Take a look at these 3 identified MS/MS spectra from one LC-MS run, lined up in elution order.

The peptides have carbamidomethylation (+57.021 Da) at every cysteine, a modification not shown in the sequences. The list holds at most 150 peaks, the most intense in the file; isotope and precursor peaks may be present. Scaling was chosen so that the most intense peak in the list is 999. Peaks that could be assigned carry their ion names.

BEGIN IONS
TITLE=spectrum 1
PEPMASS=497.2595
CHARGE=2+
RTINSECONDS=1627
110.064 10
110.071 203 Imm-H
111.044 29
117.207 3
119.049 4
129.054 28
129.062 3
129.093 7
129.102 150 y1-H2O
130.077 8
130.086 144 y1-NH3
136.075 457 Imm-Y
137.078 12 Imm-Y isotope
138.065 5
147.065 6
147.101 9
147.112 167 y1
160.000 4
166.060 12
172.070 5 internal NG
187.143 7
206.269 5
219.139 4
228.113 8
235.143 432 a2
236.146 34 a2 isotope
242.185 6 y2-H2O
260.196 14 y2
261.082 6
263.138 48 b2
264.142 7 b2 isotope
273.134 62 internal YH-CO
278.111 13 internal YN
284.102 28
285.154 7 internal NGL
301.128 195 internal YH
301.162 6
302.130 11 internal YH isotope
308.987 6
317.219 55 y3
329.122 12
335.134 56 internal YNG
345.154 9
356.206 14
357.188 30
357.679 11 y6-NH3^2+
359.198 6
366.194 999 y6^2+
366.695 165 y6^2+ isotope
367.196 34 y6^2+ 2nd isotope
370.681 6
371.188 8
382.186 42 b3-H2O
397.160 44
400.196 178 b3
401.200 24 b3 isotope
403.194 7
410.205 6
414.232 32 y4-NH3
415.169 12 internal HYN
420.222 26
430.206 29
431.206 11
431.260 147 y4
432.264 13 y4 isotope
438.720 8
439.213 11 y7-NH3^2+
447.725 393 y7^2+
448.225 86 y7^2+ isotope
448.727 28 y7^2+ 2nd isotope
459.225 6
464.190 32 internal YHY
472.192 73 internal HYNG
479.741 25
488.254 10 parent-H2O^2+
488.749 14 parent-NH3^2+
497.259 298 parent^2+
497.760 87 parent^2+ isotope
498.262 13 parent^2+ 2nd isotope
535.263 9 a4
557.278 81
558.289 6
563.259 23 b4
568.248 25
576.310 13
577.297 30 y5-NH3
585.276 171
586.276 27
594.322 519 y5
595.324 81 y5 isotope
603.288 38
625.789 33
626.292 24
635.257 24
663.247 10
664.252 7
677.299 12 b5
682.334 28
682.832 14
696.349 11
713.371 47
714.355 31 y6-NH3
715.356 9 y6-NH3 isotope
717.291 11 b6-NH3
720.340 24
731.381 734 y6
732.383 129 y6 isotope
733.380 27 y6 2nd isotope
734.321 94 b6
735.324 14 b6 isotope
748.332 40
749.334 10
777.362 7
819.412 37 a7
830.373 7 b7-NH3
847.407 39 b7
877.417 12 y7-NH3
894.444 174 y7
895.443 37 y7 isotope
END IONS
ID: VYHYNGLK [almost certain]
Calculated mass: 992.5080 Da
Explained intensity: 86%
Bond coverage: 7 of 7
Species: Homo sapiens
Stretches of unproven order: none

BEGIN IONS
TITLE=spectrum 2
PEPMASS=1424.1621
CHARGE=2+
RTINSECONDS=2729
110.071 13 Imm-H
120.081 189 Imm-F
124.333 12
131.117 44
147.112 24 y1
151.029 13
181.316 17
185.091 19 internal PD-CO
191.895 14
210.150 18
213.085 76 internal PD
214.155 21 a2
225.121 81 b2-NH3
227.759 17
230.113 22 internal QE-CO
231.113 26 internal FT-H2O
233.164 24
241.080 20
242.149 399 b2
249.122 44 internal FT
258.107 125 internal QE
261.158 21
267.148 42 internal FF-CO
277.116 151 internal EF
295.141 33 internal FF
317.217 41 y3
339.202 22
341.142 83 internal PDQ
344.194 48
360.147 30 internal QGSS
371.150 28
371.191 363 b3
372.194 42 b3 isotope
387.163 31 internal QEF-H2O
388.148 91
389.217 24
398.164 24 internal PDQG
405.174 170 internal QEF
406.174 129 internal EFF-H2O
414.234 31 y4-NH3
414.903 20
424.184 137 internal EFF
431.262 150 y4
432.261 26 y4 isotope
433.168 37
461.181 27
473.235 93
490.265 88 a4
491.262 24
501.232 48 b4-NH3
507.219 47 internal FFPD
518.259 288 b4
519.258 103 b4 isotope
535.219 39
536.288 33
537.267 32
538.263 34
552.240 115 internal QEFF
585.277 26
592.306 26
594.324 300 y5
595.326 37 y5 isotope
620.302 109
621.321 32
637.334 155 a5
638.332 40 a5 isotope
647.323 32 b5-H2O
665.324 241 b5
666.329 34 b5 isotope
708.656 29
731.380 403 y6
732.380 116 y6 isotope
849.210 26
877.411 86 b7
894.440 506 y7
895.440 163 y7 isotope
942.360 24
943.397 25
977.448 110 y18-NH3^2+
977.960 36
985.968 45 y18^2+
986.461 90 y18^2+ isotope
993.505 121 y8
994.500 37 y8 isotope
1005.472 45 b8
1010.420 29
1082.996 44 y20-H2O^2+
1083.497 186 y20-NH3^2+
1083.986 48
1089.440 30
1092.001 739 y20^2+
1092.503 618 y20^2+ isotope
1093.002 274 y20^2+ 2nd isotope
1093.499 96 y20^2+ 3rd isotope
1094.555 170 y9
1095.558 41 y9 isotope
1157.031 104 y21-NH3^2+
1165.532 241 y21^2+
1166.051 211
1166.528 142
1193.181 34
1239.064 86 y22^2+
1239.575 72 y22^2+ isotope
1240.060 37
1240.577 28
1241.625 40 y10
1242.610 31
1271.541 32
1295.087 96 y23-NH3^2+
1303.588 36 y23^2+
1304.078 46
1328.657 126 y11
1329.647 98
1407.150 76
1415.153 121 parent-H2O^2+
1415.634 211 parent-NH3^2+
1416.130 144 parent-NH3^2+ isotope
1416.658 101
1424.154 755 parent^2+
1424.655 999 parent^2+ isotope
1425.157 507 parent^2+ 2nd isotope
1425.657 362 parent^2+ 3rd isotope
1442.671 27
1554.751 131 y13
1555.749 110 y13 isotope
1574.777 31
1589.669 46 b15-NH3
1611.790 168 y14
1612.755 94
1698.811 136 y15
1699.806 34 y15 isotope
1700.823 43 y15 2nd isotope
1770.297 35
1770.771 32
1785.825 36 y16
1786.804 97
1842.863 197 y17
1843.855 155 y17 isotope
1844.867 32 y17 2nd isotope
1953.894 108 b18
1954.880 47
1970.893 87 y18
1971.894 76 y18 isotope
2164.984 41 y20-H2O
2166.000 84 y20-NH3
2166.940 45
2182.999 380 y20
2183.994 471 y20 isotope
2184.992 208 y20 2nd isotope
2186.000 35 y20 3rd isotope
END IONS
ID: LQEFFPDQGSSGPESFTVYHYNGLK [almost certain]
Calculated mass: 2846.3188 Da
Explained intensity: 86%
Bond coverage: 20 of 24
Species: Homo sapiens
Stretches of unproven order: L1-Q2, P6-D7, P13-E14, G23-L24

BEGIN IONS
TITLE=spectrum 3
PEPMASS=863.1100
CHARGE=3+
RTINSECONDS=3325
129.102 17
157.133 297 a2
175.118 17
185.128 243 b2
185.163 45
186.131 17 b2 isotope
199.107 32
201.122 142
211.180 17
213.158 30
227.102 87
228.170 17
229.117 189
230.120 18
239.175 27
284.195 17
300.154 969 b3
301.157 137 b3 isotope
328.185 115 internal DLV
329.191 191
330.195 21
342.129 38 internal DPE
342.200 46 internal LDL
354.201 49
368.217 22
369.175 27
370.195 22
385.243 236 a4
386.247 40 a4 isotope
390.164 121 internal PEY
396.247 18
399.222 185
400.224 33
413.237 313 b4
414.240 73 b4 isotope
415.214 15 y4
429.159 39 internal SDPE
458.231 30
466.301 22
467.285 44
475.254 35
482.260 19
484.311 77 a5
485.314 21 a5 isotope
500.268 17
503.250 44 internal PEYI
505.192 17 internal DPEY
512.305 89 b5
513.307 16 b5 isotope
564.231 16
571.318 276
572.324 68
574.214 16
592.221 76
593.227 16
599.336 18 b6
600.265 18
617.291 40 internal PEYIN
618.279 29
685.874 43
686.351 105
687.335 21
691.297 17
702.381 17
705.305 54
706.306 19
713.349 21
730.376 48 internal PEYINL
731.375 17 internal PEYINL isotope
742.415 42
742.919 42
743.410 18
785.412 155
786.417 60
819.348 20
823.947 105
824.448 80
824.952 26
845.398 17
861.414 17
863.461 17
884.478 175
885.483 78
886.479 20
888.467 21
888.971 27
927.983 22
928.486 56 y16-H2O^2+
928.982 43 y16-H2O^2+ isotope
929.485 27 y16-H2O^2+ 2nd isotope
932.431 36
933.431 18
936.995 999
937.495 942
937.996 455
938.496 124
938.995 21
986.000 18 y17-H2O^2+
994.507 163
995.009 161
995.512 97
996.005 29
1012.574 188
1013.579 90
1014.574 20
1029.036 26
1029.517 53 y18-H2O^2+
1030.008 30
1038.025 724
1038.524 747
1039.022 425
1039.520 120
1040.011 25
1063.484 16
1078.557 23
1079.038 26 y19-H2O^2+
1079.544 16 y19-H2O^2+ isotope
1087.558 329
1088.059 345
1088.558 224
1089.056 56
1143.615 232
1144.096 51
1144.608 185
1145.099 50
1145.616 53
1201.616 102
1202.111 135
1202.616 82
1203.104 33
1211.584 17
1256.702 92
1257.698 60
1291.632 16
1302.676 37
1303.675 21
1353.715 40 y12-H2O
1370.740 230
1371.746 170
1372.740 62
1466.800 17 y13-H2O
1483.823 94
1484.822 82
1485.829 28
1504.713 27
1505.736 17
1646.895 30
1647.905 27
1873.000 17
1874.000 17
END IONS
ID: ALDLVSDPEYINLMKNKLDPEGL [highly likely]
Calculated mass: 2586.3251 Da
Explained intensity: 23%
Bond coverage: 6 of 22
Species: Homo sapiens
Stretches of unproven order: A1-L2, D7-D19, P20-L23

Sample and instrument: Source species: Homo sapiens. Ion dissociation was performed by HCD.